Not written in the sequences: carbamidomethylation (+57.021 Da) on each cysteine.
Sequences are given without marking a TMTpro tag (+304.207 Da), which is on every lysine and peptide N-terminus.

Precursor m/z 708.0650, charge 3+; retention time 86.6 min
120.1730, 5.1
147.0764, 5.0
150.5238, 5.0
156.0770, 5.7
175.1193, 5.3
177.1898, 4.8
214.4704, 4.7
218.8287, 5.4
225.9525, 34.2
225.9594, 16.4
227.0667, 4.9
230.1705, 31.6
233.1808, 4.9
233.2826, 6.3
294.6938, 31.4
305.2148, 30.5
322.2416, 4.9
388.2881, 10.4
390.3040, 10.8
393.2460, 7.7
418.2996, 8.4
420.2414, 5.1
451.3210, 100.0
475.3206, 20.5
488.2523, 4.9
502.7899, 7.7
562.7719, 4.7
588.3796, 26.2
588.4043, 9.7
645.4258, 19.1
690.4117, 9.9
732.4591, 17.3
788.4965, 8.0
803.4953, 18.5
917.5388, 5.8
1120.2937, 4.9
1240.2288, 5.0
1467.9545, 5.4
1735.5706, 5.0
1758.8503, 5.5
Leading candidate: LGLGSANSSQDSLHK
Confidence: very strong
Chemical formula: C78[13C]14H154N22[15N]4O30; Calculated mass: 2121.1675 Da; Precursor mass error: +2.7 ppm; Matched intensity: 58%; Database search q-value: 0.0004; Protein: PTPRF interacting protein alpha 2 (Ppfia2, A0A8I6AM56); Neutral mass: 2121.173 Da; Stretches of unproven order: S8-D11, S12-L13
Peak annotations:
m/z 451.3210: y1
m/z 588.3796: y2
m/z 294.6938: y2^2
m/z 788.4965: y4
m/z 418.2996: b1
m/z 475.3206: b2
m/z 588.4043: b3
m/z 645.4258: b4
m/z 732.4591: b5
m/z 803.4953: b6
m/z 917.5388: b7
m/z 390.3040: a1
m/z 305.2148: tag ion

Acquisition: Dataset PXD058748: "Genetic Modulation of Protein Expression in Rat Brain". Source species: Rattus norvegicus. Sample details: material: whole brain. Proteins were subjected to digestion with trypsin. Instrument: Orbitrap Fusion; fragmentation: HCD.